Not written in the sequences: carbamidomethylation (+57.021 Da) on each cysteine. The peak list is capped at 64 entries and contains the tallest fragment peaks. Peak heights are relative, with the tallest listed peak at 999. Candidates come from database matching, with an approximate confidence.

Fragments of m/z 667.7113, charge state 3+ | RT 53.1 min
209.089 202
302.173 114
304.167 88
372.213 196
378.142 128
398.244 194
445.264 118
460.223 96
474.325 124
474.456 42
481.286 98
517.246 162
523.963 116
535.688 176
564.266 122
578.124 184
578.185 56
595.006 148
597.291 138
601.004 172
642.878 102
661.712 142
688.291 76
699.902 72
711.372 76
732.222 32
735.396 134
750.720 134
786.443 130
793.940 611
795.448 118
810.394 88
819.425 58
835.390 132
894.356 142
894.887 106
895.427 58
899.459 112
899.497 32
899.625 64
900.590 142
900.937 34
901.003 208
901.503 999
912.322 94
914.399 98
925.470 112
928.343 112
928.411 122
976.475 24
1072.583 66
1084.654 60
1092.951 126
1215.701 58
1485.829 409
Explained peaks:
m/z 474.33: y4
m/z 1084.65: y10
m/z 642.88: y12++
m/z 699.90: y13++
m/z 1485.83: y14
m/z 793.94: y15++
m/z 901.00: y17++
m/z 601.00: y17+++
m/z 302.17: b3
m/z 899.46: b9-H2O
m/z 661.71: prec-H2O+++
Proposed sequence: TVTITSNAEGQPTKVLTIK (prob. 90%)
Precursor error: -1.6 ppm; Backbone bonds with an ion: 8 of 18; From protein: DUF1573 domain-containing protein (SAMN05444388_101189, A0A1M5FZN7); Taxon: Flavobacterium johnsoniae; Order taken from the database: T1-V2, A8-E9, G10-V15, L16-K19

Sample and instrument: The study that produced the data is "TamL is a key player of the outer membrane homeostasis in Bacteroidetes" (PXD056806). organism=Flavobacterium johnsoniae. Digestion was done with trypsin. Acquisition instrument: timsTOF Pro.